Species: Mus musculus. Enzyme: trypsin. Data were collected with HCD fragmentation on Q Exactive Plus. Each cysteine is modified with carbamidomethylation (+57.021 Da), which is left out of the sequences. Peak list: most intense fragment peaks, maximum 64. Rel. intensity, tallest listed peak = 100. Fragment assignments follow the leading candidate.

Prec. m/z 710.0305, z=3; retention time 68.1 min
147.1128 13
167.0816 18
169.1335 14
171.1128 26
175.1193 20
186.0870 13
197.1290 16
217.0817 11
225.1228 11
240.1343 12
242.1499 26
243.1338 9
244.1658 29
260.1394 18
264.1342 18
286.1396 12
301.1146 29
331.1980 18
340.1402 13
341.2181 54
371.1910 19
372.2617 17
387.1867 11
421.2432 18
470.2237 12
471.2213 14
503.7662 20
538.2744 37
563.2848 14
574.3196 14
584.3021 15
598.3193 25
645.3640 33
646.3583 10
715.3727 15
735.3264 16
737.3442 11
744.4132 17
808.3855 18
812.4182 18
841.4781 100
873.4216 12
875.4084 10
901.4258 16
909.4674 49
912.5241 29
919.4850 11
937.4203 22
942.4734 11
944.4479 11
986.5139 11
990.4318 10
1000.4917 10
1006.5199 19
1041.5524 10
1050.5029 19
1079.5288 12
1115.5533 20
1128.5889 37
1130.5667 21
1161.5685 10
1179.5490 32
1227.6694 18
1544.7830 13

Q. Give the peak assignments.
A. 147.1128 (y1+ +K) | 244.1658 (y2+ +P) | 372.2617 (y3+ +K) | 574.3196 (y5+ +SD) | 645.3640 (y6+ +A) | 841.4781 (y8+ +PV) | 421.2432 (y8++) | 912.5241 (y9+ +A) | 1041.5524 (y10+ +E) | 1128.5889 (y11+ +S) | 1227.6694 (y12+ +V) | 1544.7830 (y15+ +STE) | 171.1128 (b2+ +VA) | 286.1396 (b3+ +D) | 471.2213 (b5+ +GQ) | 584.3021 (b6+ +I) | 901.4258 (b9+ +STE) | 1000.4917 (b10+ +V) | 301.1146 (int(DGQ)) | 387.1867 (int(VSEA)) | 470.2237 (int(PVASD)) | 598.3193 (int(PVASDK))

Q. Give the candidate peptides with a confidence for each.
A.
* VADGQISTEVSEAPVASDKPK (confidence 99%)

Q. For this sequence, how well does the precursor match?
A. Error +0.1 ppm vs. calculated m/z 710.0305.